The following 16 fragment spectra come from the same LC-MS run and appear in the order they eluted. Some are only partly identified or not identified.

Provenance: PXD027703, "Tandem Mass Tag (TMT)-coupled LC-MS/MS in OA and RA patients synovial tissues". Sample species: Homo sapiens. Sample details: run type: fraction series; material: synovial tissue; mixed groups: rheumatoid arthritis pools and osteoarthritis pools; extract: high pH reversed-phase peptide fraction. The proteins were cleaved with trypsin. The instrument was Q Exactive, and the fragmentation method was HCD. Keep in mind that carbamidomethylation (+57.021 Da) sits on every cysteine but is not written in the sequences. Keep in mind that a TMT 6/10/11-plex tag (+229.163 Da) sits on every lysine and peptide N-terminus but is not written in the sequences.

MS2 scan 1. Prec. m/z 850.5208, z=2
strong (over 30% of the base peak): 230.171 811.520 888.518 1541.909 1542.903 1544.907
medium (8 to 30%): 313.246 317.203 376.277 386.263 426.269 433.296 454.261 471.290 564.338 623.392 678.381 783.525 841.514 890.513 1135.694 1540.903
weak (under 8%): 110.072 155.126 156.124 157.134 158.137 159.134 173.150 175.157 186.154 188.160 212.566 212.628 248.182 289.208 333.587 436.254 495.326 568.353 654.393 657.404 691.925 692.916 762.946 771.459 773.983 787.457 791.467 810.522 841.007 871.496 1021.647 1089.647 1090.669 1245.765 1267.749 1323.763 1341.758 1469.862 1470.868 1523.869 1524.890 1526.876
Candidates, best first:
* SHKPLNMGK selected as M+1 [99%]
Calculated monoisotopic mass: 1698.0219 Da
Explained intensity: 61%
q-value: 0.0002
Interpreted peaks: 376.277 [y1] | 433.296 [y2] | 564.338 [y3] | 678.381 [y4] | 791.467 [y5] | 888.518 [y6] | 1245.765 [y7] | 623.392 [y7^2] | 691.925 [y8^2] | 317.203 [b1] | 454.261 [b2] | 811.520 [b3] | 1021.647 [b5] | 1135.694 [b6] | 568.353 [b6^2] | 1323.763 [b8] | 871.496 [y6-NH3] | 436.254 [b2-H2O] | 289.208 [a1] | 426.269 [a2] | 783.525 [a3] | 841.007 [precursor-H2O^2] | 841.514 [precursor-NH3^2] | 495.326 [int. HK] | 110.072 [immonium H] | 230.171 [intact tag]

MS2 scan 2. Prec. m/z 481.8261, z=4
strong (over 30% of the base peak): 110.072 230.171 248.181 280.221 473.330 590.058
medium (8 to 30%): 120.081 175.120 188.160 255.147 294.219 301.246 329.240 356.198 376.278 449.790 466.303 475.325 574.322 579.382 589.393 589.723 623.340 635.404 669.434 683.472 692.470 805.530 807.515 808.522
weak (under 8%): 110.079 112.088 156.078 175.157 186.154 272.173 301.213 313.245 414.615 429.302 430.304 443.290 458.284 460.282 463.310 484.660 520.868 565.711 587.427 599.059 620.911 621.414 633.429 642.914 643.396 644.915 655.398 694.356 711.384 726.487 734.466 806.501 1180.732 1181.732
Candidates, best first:
* KPAEKPLPK [99%]
Calculated monoisotopic mass: 1923.2692 Da
Explained intensity: 31%
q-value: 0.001
Interpreted peaks: 376.278 [y1] | 473.330 [y2] | 683.472 [y4] | 520.868 [y5^2] | 620.911 [y7^2] | 669.434 [y8^2] | 587.427 [b1] | 294.219 [b1^2] | 621.414 [b5^2] | 414.615 [b5^3] | 726.487 [b7^2] | 484.660 [b7^3] | 230.171 [intact tag]

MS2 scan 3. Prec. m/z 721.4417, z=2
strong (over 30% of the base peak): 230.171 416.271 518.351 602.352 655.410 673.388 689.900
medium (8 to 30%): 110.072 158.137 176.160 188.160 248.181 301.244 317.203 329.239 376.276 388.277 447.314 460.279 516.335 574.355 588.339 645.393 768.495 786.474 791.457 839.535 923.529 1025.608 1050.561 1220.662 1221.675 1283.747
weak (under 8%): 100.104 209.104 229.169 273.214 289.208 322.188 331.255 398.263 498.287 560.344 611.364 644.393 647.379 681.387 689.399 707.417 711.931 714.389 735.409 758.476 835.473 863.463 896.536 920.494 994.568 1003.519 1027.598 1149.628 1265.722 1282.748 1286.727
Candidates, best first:
* SVWAIHAAK selected as M+1 [99%]
Calculated monoisotopic mass: 1439.8655 Da
Explained intensity: 60%
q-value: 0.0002
Interpreted peaks: 376.276 [y1] | 447.314 [y2] | 518.351 [y3] | 655.410 [y4] | 768.495 [y5] | 839.535 [y6] | 1025.608 [y7] | 317.203 [b1] | 416.271 [b2] | 602.352 [b3] | 673.388 [b4] | 786.474 [b5] | 923.529 [b6] | 994.568 [b7] | 398.263 [b2-H2O] | 289.208 [a1] | 388.277 [a2] | 574.355 [a3] | 645.393 [a4] | 758.476 [a5] | 711.931 [precursor-H2O^2] | 209.104 [int. HA] | 322.188 [int. AIH] | 110.072 [immonium H] | 230.171 [intact tag]

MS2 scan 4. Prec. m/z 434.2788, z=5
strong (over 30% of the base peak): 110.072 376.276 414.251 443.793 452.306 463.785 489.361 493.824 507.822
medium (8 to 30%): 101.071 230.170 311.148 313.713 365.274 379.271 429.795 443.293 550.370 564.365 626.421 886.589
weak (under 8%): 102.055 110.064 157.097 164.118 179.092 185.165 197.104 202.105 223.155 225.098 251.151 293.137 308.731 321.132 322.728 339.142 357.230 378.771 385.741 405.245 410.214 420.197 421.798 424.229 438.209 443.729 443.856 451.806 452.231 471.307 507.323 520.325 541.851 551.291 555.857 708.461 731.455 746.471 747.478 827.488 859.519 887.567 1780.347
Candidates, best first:
* KGLEQLLVGGSHLK selected as M+1 [99%]
Calculated monoisotopic mass: 2165.3505 Da
Explained intensity: 70%
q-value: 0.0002
Interpreted peaks: 376.276 [y1] | 489.361 [y2] | 626.421 [y3] | 313.713 [y3^2] | 357.230 [y4^2] | 385.741 [y5^2] | 827.488 [y6] | 414.251 [y6^2] | 463.785 [y7^2] | 520.325 [y8^2] | 322.728 [b2^2] | 379.271 [b3^2] | 443.793 [b4^2] | 507.822 [b5^2] | 564.365 [b6^2] | 405.245 [y6-H2O^2] | 157.097 [int. VG] | 197.104 [int. SH-CO] | 223.155 [int. HL-CO] | 225.098 [int. SH] | 251.151 [int. HL] | 339.142 [int. GGSH] | 101.071 [immonium Q] | 102.055 [immonium E] | 110.072 [immonium H] | 230.170 [intact tag]

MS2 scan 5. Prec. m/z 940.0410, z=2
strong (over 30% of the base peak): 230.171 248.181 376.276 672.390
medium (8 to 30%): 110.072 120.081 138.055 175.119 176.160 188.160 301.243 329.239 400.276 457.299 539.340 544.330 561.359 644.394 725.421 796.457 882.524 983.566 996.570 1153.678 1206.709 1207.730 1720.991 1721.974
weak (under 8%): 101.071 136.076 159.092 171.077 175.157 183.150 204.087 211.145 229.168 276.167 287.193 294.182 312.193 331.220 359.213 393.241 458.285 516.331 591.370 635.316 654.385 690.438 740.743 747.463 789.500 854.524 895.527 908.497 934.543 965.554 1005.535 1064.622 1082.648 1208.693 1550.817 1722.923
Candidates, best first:
* VAGSQPITVAWYK selected as M+1 [90%]
Calculated monoisotopic mass: 1877.0817 Da
Explained intensity: 61%
Interpreted peaks: 376.276 [y1] | 539.340 [y2] | 725.421 [y3] | 796.457 [y4] | 895.527 [y5] | 996.570 [y6] | 1206.709 [y8] | 329.239 [b1] | 400.276 [b2] | 457.299 [b3] | 544.330 [b4] | 672.390 [b5] | 882.524 [b7] | 983.566 [b8] | 1082.648 [b9] | 1153.678 [b10] | 654.385 [b5-H2O] | 965.554 [b8-H2O] | 1064.622 [b9-H2O] | 301.243 [a1] | 516.331 [a4] | 644.394 [a5] | 183.150 [int. PI-CO] | 211.145 [int. PI] | 294.182 [int. PIT-H2O] | 312.193 [int. PIT] | 101.071 [immonium Q] | 136.076 [immonium Y] | 159.092 [immonium W] | 230.171 [intact tag]

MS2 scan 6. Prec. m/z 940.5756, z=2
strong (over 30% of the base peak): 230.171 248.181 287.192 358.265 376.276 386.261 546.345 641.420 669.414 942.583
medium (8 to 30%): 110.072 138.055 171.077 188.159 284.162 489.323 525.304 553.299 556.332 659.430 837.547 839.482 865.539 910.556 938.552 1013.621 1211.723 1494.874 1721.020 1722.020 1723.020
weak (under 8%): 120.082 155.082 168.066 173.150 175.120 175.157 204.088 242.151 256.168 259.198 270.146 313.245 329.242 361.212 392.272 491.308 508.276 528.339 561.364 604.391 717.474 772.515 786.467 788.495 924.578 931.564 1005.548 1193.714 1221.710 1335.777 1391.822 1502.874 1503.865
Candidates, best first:
* GVP(+15.99)GLP(+15.99)GVP(+15.99)GLLGP(+15.99)K [40%]
* none of these [60%]
Interpreted peaks: 376.276 [y1] | 489.323 [y2] | 546.345 [y3] | 659.430 [y4] | 772.515 [y5] | 942.583 [y7] | 1211.723 [y10] | 1494.874 [y13] | 287.192 [b1] | 386.261 [b2] | 556.332 [b4] | 669.414 [b5] | 839.482 [b7] | 938.552 [b8] | 1221.710 [b11] | 1391.822 [b13] | 528.339 [y3-H2O] | 641.420 [y4-H2O] | 259.198 [a1] | 358.265 [a2] | 910.556 [a8] | 1193.714 [a11] | 931.564 [precursor-H2O^2] | 171.077 [int. P(+15.99)G] | 270.146 [int. VP(+15.99)G] | 284.162 [int. P(+15.99)GL] | 553.299 [int. P(+15.99)GLP(+15.99)GV] | 230.171 [intact tag]

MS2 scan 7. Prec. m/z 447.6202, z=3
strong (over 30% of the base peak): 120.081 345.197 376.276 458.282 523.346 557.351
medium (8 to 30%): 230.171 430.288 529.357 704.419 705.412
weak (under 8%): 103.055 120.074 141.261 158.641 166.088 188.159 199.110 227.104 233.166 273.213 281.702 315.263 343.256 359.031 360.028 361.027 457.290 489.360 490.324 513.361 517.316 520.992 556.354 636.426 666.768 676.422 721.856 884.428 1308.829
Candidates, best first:
* DLVFIFK selected as M+1 [99%]
Calculated monoisotopic mass: 1338.8317 Da
Explained intensity: 86%
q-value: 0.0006
Interpreted peaks: 376.276 [y1] | 523.346 [y2] | 636.426 [y3] | 345.197 [b1] | 458.282 [b2] | 557.351 [b3] | 704.419 [b4] | 430.288 [a2] | 529.357 [a3] | 676.422 [a4] | 120.081 [immonium F] | 230.171 [intact tag]

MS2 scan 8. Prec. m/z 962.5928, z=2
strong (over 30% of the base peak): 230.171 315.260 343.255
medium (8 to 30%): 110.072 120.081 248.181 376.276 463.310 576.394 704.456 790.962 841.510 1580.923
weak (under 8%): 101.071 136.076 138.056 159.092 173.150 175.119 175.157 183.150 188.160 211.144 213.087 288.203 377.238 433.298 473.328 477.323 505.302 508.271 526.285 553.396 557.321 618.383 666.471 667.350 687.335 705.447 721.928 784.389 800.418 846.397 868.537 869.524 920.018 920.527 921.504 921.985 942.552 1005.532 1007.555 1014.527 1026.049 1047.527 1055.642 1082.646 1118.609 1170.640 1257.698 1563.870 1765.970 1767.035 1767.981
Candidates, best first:
* IPLLSDLTHQISK selected as M+1 [99%]
Calculated monoisotopic mass: 1922.1606 Da
Explained intensity: 65%
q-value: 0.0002
Interpreted peaks: 376.276 [y1] | 463.310 [y2] | 576.394 [y3] | 704.456 [y4] | 841.510 [y5] | 942.552 [y6] | 1055.642 [y7] | 1257.698 [y9] | 1580.923 [y12] | 790.962 [y12^2] | 343.255 [b1] | 553.396 [b3] | 666.471 [b4] | 868.537 [b6] | 1563.870 [y12-NH3] | 721.928 [b11-H2O^2] | 315.260 [a1] | 183.150 [int. PL-CO] | 211.144 [int. PL] | 526.285 [int. PLLSD] | 101.071 [immonium Q] | 110.072 [immonium H] | 230.171 [intact tag]

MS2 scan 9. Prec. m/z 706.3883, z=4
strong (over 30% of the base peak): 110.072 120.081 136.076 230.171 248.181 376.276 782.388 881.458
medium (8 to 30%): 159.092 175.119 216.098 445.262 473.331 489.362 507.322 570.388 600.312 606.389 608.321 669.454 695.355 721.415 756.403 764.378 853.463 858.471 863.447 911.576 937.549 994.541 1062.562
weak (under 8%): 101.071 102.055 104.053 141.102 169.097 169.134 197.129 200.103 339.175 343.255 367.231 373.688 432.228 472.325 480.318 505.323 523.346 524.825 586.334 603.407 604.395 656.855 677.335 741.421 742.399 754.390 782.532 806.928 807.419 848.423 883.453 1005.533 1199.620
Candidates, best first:
* TNYSSVLTNVGAALHGFHDVMK selected as M+3 [90%]
Calculated monoisotopic mass: 2818.4842 Da
Explained intensity: 65%
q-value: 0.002
Interpreted peaks: 376.276 [y1] | 507.322 [y2] | 606.389 [y3] | 721.415 [y4] | 858.471 [y5] | 1005.533 [y6] | 1062.562 [y7] | 1199.620 [y8] | 600.312 [y8^2] | 656.855 [y9^2] | 756.403 [y12^2] | 445.262 [b2] | 608.321 [b3] | 695.355 [b4] | 782.388 [b5] | 881.458 [b6] | 994.541 [b7] | 764.378 [b5-H2O] | 863.447 [b6-H2O] | 754.390 [a5] | 853.463 [a6] | 200.103 [int. GAA] | 216.098 [int. TN] | 104.053 [immonium M] | 110.072 [immonium H] | 120.081 [immonium F] | 136.076 [immonium Y] | 230.171 [intact tag]

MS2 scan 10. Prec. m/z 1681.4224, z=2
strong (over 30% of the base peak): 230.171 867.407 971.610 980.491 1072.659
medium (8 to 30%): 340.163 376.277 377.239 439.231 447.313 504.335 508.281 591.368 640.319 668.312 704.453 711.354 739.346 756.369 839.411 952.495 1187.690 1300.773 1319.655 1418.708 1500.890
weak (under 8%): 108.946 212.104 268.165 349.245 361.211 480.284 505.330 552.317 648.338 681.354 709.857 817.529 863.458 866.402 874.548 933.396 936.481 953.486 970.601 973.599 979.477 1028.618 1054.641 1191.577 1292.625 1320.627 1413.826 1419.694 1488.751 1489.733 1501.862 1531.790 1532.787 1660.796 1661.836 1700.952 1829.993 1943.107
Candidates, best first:
* FMCAQLPNQVLESISIIDTPGILSGAK selected as M+1 [80%]
* FMCAQLPNQ(+0.98)VLESISIIDTPGILSGAK [15%]
The 1 Da shift has two readings: isotope or deamidation.
Interpreted peaks, assuming the first: 376.277 [y1] | 447.313 [y2] | 504.335 [y3] | 591.368 [y4] | 704.453 [y5] | 817.529 [y6] | 874.548 [y7] | 971.610 [y8] | 1072.659 [y9] | 1187.690 [y10] | 1300.773 [y11] | 1500.890 [y13] | 1943.107 [y17] | 377.239 [b1] | 508.281 [b2] | 668.312 [b3] | 739.346 [b4] | 867.407 [b5] | 980.491 [b6] | 1191.577 [b8] | 1319.655 [b9] | 1418.708 [b10] | 1531.790 [b11] | 1054.641 [y9-H2O] | 349.245 [a1] | 480.284 [a2] | 640.319 [a3] | 711.354 [a4] | 839.411 [a5] | 952.495 [a6] | 212.104 [int. PN] | 268.165 [int. PGI] | 340.163 [int. PNQ] | 439.231 [int. PNQV] | 552.317 [int. PNQVL] | 681.354 [int. PNQVLE] | 230.171 [intact tag] | 1532.787 [b11+i]

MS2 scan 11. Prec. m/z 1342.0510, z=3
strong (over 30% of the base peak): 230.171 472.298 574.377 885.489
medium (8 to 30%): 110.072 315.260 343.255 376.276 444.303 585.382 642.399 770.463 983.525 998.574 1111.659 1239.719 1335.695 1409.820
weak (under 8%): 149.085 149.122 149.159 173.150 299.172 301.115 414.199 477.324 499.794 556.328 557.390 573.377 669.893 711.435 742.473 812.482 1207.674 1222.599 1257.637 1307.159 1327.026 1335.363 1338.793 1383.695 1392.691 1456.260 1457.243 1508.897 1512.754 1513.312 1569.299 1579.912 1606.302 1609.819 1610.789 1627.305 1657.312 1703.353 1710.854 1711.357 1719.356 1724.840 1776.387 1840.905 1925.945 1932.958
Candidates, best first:
* LEIGQDLIQVAVAQYADTVRPEFYFNTHPTK selected as M+2 [95%]
Calculated monoisotopic mass: 4021.1355 Da
Explained intensity: 79%
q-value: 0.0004
Interpreted peaks: 376.276 [y1] | 477.324 [y2] | 574.377 [y3] | 711.435 [y4] | 812.482 [y5] | 1609.819 [y11] | 983.525 [y14^2] | 1257.637 [y19^2] | 1307.159 [y20^2] | 1456.260 [y23^2] | 343.255 [b1] | 472.298 [b2] | 585.382 [b3] | 642.399 [b4] | 770.463 [b5] | 885.489 [b6] | 998.574 [b7] | 1111.659 [b8] | 1239.719 [b9] | 1338.793 [b10] | 1409.820 [b11] | 1508.897 [b12] | 1579.912 [b13] | 315.260 [a1] | 444.303 [a2] | 557.390 [a3] | 299.172 [int. IGQ] | 301.115 [int. GQD] | 414.199 [int. IGQD] | 110.072 [immonium H] | 230.171 [intact tag]

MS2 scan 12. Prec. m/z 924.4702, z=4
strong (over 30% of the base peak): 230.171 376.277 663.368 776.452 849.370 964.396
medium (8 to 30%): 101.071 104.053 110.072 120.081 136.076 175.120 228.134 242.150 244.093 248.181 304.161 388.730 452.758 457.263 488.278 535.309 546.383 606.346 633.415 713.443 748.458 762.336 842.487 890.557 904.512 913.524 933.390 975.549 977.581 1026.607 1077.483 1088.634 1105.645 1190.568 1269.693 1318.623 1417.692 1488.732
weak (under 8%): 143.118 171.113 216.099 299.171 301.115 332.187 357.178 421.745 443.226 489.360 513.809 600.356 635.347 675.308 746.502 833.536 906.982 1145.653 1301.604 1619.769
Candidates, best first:
* SFAAGIQALGGTNINDAMLMAVQLLDSSNQEER selected as M+1 [95%]
Calculated monoisotopic mass: 3692.8341 Da
Explained intensity: 61%
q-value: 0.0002
Interpreted peaks: 175.120 [y1] | 304.161 [y2] | 675.308 [y5] | 762.336 [y6] | 849.370 [y7] | 964.396 [y8] | 1077.483 [y9] | 1190.568 [y10] | 1318.623 [y11] | 1417.692 [y12] | 1488.732 [y13] | 1619.769 [y14] | 535.309 [b3] | 606.346 [b4] | 663.368 [b5] | 776.452 [b6] | 904.512 [b7] | 975.549 [b8] | 1088.634 [b9] | 1145.653 [b10] | 1301.604 [y11-NH3] | 748.458 [a6] | 143.118 [int. GI-CO] | 171.113 [int. GI] | 216.099 [int. TN] | 228.134 [int. NI] | 242.150 [int. IQ] | 299.171 [int. GIQ] | 301.115 [int. NDA] | 443.226 [int. TNIN] | 101.071 [immonium Q] | 104.053 [immonium M] | 120.081 [immonium F] | 230.171 [intact tag]

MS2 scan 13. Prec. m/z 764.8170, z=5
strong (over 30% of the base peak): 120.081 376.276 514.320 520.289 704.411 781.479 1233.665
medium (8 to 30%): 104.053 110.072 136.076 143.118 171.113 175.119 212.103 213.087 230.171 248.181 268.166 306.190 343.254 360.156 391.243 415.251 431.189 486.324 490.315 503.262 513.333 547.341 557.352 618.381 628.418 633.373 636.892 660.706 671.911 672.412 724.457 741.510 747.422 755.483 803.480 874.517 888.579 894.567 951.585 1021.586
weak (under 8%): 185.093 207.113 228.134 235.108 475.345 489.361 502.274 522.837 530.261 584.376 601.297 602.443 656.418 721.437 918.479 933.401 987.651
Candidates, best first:
* GGAVPIGIGIGNADITEMQTISFIPDFAVAIPTFR selected as M+2 [85%]
* none of these [15%]
Calculated monoisotopic mass: 3817.0327 Da
Explained intensity: 64%
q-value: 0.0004
Interpreted peaks: 175.119 [y1] | 520.289 [y4] | 633.373 [y5] | 704.411 [y6] | 803.480 [y7] | 874.517 [y8] | 1021.586 [y9] | 1233.665 [y11] | 415.251 [b3] | 514.320 [b4] | 724.457 [b6] | 781.479 [b7] | 894.567 [b8] | 951.585 [b9] | 502.274 [y4-H2O] | 503.262 [y4-NH3] | 486.324 [a4] | 143.118 [int. AV-CO] | 171.113 [int. AV] | 185.093 [int. PD-CO] | 207.113 [int. SF-CO] | 213.087 [int. PD] | 228.134 [int. GAV] | 235.108 [int. SF] | 268.166 [int. AVP] | 360.156 [int. PDF] | 530.261 [int. PDFAV] | 601.297 [int. PDFAVA] | 104.053 [immonium M] | 120.081 [immonium F] | 230.171 [intact tag]

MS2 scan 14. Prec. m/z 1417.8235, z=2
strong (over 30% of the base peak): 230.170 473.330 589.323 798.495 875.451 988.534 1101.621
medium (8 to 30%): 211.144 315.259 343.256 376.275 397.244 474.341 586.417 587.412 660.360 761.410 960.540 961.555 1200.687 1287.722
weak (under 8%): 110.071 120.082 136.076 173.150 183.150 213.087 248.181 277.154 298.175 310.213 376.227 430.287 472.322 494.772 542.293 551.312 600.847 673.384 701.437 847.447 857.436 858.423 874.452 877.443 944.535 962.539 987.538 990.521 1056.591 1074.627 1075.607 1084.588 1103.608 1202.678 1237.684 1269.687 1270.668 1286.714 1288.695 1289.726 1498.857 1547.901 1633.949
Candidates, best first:
* IMDATNILVSPLVYLYPDIPK selected as M+1 [99%]
Calculated monoisotopic mass: 2832.6117 Da
Explained intensity: 81%
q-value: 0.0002
Interpreted peaks: 376.275 [y1] | 473.330 [y2] | 586.417 [y3] | 701.437 [y4] | 798.495 [y5] | 961.555 [y6] | 1633.949 [y12] | 343.256 [b1] | 589.323 [b3] | 660.360 [b4] | 761.410 [b5] | 875.451 [b6] | 988.534 [b7] | 1101.621 [b8] | 1200.687 [b9] | 1287.722 [b10] | 944.535 [y6-NH3] | 857.436 [b6-H2O] | 858.423 [b6-NH3] | 1084.588 [b8-NH3] | 315.259 [a1] | 960.540 [a7] | 183.150 [int. PL-CO] | 211.144 [int. PL] | 213.087 [int. PD] | 277.154 [int. YL] | 298.175 [int. SPL] | 310.213 [int. PLV] | 376.227 [int. LVY] | 397.244 [int. LVSP] | 136.076 [immonium Y] | 230.170 [intact tag]

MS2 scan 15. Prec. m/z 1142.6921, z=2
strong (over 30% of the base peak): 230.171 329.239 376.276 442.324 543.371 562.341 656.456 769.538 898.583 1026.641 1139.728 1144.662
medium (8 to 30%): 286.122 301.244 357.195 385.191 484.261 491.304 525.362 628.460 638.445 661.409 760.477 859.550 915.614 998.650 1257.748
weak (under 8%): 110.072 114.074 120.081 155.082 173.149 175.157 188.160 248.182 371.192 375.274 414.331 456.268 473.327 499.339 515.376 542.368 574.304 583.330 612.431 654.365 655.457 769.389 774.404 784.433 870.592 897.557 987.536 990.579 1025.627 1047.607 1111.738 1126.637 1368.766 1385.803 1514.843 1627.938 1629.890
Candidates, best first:
* VLTILEQIPGMVVVADK selected as M+1 [99%]
Calculated monoisotopic mass: 2282.3689 Da
Explained intensity: 88%
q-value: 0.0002
Interpreted peaks: 376.276 [y1] | 491.304 [y2] | 562.341 [y3] | 661.409 [y4] | 760.477 [y5] | 859.550 [y6] | 990.579 [y7] | 1047.607 [y8] | 1144.662 [y9] | 1257.748 [y10] | 1385.803 [y11] | 1514.843 [y12] | 1627.938 [y13] | 329.239 [b1] | 442.324 [b2] | 543.371 [b3] | 656.456 [b4] | 769.538 [b5] | 898.583 [b6] | 1026.641 [b7] | 1139.728 [b8] | 525.362 [b3-H2O] | 638.445 [b4-H2O] | 301.244 [a1] | 414.331 [a2] | 515.376 [a3] | 628.460 [a4] | 870.592 [a6] | 998.650 [a7] | 1111.738 [a8] | 155.082 [int. PG] | 286.122 [int. PGM] | 371.192 [int. LEQ] | 385.191 [int. PGMV] | 484.261 [int. PGMVV] | 583.330 [int. PGMVVV] | 230.171 [intact tag]

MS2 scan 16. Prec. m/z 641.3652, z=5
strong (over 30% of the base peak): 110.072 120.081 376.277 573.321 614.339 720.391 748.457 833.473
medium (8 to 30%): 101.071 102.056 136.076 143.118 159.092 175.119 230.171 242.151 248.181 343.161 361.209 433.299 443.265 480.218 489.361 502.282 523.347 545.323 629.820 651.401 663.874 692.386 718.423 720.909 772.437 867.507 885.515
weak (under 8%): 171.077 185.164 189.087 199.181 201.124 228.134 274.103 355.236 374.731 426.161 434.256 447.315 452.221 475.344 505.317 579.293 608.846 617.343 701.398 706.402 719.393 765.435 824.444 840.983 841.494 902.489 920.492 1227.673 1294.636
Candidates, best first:
* QSGAFLSTSEGLILQLVGDAVHPQFK selected as M+2 [99%]
Calculated monoisotopic mass: 3199.7647 Da
Explained intensity: 74%
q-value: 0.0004
Interpreted peaks: 376.277 [y1] | 523.347 [y2] | 651.401 [y3] | 748.457 [y4] | 374.731 [y4^2] | 885.515 [y5] | 443.265 [y5^2] | 1227.673 [y9] | 614.339 [y9^2] | 663.874 [y10^2] | 840.983 [y13^2] | 502.282 [b3] | 573.321 [b4] | 720.391 [b5] | 833.473 [b6] | 1294.636 [b11] | 902.489 [b7-H2O] | 545.323 [a4] | 171.077 [int. ST-H2O] | 189.087 [int. ST] | 201.124 [int. LS] | 242.151 [int. LQ] | 274.103 [int. SEG] | 343.161 [int. VGDA] | 355.236 [int. ILQ] | 101.071 [immonium Q] | 102.056 [immonium E] | 110.072 [immonium H] | 120.081 [immonium F] | 230.171 [intact tag]